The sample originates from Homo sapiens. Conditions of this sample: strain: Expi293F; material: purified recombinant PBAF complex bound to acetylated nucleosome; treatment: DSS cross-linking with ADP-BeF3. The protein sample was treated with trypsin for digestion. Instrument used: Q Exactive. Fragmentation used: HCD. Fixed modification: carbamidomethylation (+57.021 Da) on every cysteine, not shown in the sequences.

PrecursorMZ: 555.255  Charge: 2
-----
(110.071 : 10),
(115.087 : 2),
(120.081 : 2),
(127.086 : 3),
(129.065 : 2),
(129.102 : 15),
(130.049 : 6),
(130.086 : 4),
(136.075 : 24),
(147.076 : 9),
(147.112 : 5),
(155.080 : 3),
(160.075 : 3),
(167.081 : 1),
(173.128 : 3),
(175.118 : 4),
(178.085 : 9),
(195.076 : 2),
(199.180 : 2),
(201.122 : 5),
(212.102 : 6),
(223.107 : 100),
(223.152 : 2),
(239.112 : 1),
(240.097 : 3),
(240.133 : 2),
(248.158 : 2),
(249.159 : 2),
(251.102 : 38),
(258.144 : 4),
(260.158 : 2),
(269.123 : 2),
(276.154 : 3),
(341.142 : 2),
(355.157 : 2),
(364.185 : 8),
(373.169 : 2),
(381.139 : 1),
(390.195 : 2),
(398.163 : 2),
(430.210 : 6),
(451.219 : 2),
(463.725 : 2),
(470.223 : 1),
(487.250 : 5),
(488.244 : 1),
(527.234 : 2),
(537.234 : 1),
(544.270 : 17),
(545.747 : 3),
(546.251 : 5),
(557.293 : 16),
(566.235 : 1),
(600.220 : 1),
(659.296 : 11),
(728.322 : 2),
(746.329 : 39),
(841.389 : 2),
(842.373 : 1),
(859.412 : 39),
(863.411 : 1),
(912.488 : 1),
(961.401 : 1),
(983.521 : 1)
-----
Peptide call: SYLSDGPNEK
Assignment confidence: very high
Runners-up: none
Modified residues: none; Chemical formula: C47H72N12O19; Calculated monoisotopic mass: 1108.5037 Da; Explained intensity: 77%; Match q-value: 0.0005; From protein: Importin subunit alpha-7 (KPNA6, O60684); Position in protein: 277-286; Observed mass: 1108.495 Da; Termini: one end was not made by the enzyme; Residues the ladder does not order: S1-Y2
Identified fragments: 223.107 (a2), 746.329 (y7), 859.412 (y8), 251.102 (b2), 136.075 (Imm-Y), 544.270 (y5), 129.102 (y1-H2O), 659.296 (y6), 364.185 (b3), 430.210 (y8^2), 212.102 (internal PN), 147.112 (y1), 546.251 (prec-H2O^2), 487.250 (y4), 201.122 (internal LS), 258.144 (y2-H2O), 130.086 (y1-NH3), 127.086 (internal GP-CO), 173.128 (internal LS-CO), 276.154 (y2), 155.080 (internal GP), 341.142 (internal PNE), 451.219 (b4), 398.163 (internal GPNE), 390.195 (y3), 728.322 (y7-H2O), 269.123 (internal GPN), 373.169 (y3-NH3), 470.223 (y4-NH3)